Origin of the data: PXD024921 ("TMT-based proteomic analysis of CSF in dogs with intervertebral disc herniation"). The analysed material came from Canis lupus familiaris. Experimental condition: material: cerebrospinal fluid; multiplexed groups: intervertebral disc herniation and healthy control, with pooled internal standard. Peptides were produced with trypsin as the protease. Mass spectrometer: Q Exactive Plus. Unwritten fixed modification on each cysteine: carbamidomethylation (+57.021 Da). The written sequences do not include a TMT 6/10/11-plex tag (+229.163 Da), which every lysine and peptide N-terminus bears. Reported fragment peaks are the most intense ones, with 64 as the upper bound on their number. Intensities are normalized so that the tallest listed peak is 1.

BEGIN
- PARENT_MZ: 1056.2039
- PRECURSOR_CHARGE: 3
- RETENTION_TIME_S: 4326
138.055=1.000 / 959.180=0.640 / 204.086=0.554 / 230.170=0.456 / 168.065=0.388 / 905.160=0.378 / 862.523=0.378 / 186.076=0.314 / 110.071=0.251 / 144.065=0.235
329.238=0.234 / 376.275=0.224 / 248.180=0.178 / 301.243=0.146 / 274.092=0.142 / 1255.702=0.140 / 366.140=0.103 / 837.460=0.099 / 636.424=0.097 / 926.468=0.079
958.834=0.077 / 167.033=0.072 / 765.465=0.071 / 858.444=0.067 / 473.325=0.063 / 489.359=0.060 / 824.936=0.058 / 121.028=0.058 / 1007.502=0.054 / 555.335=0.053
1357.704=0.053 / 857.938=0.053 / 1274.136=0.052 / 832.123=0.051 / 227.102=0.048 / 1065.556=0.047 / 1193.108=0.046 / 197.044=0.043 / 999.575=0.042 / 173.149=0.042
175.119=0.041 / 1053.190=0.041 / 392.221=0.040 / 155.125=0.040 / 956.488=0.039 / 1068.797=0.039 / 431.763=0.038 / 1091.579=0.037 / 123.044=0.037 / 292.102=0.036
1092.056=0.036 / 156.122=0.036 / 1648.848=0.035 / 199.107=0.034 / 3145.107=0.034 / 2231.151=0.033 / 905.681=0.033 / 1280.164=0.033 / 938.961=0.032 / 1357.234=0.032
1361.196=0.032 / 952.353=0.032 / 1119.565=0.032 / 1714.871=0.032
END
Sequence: VPEARPSSMVVEHPEFLK and O-linked sugar of composition HexNAc1Hex1NeuAc1 (+656.228 Da), position not fixed by the fragments - 90%
Measured neutral mass: 3165.590 Da
Explained peaks:
imm H	110.071
HexNAc fragment	138.055
HexNAc fragment	144.065
HexNAc-2H2O	168.065
HexNAc-H2O	186.076
PE-CO internal	199.107
HexNAc	204.086
PE internal	227.102
tag ion	230.170
NeuAc-H2O	274.092
NeuAc	292.102
a1	301.243
b1	329.238
HexHexNAc	366.140
y1	376.275
y5 2+	431.763
y2	489.359
b3	555.335
y3	636.424
y4	765.465
b13 2+	824.936
Y0 3+	837.460
y5	862.523
Y1 3+	905.160
y6	999.575
y17 2+	1091.579
Y0 2+	1255.702
Y1 2+	1357.234
b13	1648.848